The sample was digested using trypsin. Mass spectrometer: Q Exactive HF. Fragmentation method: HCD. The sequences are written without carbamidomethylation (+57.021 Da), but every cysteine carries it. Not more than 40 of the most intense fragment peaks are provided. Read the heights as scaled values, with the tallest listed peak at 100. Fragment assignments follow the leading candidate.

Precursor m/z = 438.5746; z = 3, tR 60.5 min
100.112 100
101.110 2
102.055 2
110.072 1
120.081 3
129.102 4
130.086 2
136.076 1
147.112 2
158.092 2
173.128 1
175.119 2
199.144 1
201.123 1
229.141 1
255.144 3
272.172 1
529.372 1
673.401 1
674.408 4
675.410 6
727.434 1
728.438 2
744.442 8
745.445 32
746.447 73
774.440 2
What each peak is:
147.112,y(1) +K
529.372,y(5)
129.102,y(1)-H2O
130.086,y(1)-NH3
158.092,a(2)
255.144,a(3)
102.055,immonium E
Likeliest peptide: NAPAGSESAVALVK
Assignment confidence: 60%
Lower-ranked matches: other, 40%
Neutral mass: 1312.702 Da